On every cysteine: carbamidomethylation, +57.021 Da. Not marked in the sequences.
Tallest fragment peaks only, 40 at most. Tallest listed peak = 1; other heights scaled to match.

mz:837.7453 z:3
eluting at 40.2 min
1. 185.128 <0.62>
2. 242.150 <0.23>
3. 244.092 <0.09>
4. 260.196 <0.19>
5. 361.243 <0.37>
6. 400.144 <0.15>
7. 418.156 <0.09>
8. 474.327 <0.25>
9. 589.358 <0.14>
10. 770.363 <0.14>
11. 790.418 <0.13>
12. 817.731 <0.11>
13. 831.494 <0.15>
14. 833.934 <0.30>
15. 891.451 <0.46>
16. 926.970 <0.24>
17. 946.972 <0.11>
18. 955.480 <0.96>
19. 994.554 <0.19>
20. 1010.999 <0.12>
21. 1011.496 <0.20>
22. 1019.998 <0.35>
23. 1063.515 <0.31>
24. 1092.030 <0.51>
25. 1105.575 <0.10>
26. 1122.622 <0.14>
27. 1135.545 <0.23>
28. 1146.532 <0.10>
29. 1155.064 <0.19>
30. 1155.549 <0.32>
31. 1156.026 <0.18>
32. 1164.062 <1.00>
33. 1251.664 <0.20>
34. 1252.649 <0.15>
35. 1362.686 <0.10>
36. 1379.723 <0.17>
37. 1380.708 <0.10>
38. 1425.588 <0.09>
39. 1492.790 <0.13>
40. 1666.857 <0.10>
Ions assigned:
  260.20 y2 +LK
  361.24 y3 +T
  474.33 y4 +L
  589.36 y5 +D
  831.49 y7 +NK
  994.55 y8 +Y
  1122.62 y9 +Q
  1251.66 y10 +E
  1379.72 y11 +Q
  1492.79 y12 +L
  790.42 y13++ +S
  1666.86 y14 +S
  833.93 y14++
  891.45 y15++ +D
  926.97 y16++ +A
  955.48 y17++ +G
  1020.00 y18++ +E
  1063.52 y19++ +S
  1092.03 y20++ +G
  1135.55 y21++ +S
  1164.06 y22++ +G
  185.13 b2 +AI
  242.15 b3 +G
  1105.58 y9-NH3
  1362.69 y11-NH3
  946.97 y17-NH3++
  1011.00 y18-H2O++
  1011.50 y18-NH3++
  1155.06 y22-H2O++
  1155.55 y22-NH3++
  244.09 int(GAD)
Possible peptides:
1. AIGSGSEGADSSLQEQYNKDLTLK | secure, 99%
Modifications: none
Calculated mass: 2510.2136 Da

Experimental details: The enzyme used for digestion was trypsin. Instrument used: Q Exactive HF.